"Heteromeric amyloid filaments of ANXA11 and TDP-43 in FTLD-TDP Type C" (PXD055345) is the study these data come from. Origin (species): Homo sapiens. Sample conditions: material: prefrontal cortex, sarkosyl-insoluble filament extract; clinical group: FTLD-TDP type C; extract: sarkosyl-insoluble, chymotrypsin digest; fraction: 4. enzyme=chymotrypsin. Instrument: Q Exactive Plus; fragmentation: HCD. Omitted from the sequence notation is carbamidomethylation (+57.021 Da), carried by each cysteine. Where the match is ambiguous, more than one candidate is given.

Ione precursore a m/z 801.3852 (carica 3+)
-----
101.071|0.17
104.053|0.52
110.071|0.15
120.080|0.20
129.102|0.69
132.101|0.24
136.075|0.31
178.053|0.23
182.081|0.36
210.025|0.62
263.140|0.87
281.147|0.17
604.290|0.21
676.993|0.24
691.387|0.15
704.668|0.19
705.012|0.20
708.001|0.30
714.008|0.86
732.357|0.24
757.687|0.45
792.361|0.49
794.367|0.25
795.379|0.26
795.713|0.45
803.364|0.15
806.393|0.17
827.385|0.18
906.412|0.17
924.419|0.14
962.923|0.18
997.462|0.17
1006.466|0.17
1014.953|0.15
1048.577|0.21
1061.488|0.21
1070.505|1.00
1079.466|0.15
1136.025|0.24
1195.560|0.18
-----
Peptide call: SSSKRMN(+0.98)TGEKTTMRDLSQML, fairly high, 85% or something else, very low, 15%
Modified residues: deamidation on N7
Chemical formula: C95H168N30O36S3
Precursor error: -2.6 ppm
Share of listed intensity explained: 45%
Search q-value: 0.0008
Protein: Syntaxin-binding protein 1 (STXBP1, P61764)
Protein's organism: Homo sapiens
Peak identities: imm Q = 101.071 | imm M = 104.053 | y1 = 132.101 | y2 = 263.140 | b11++ = 604.290 | b7 = 792.361 | precursor-H2O+++ = 795.379 | precursor-NH3+++ = 795.713 | b16++ = 906.412 | b18-H2O++ = 997.462 | b18++ = 1006.466 | b19-H2O++ = 1061.488 | b19++ = 1070.505 | b10 = 1079.466 | b20++ = 1136.025 | y10 = 1195.560